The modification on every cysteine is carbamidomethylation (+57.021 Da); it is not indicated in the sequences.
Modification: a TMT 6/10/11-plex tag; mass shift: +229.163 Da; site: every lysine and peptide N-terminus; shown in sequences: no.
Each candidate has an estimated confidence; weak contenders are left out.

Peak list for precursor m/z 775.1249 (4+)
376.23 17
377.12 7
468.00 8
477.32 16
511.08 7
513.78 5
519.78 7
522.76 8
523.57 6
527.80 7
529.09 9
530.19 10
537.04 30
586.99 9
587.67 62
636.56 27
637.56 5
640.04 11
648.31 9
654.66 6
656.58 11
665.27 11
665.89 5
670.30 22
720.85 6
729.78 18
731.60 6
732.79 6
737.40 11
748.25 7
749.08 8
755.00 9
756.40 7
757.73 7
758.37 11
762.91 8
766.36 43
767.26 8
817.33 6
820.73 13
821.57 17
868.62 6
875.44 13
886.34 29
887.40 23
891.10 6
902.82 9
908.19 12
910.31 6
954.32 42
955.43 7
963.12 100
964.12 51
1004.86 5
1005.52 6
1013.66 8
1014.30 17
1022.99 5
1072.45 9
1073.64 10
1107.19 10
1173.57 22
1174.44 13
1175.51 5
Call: SVNLDQWTPEQIQCMQDM(ox)GNTK
Estimated probability: 80%
Other possibilities: SVNLDQWTPEQIQCM(ox)QDMGNTK (prob. 15%)
Localization is not certain.
Species: Mus musculus
Assignments, assuming the first:
376.23: y1
477.32: y2
648.31: y4
910.31: y6
519.78: y7++
665.27: y9++
963.12: y14++
1013.66: y15++
530.19: b3
758.37: b5
886.34: b6
1072.45: b7
537.04: b7++
1173.57: b8
1174.44: b8 M+1

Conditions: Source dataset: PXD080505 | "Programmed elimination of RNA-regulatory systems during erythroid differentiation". Species listed for the study: Homo sapiens and Mus musculus. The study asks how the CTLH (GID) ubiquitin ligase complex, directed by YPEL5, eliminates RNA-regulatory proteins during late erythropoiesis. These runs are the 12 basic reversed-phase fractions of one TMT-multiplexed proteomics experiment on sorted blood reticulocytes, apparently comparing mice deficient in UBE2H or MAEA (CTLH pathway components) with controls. Experimental condition: material: sorted blood reticulocytes; method: TMT multiplexed, SPS-MS3 with FAIMS; fraction: BPRP fraction 05. The sample was digested using trypsin. Which fragmentation method? CID. Fragments were measured at unit resolution, so match them within 0.5 m/z.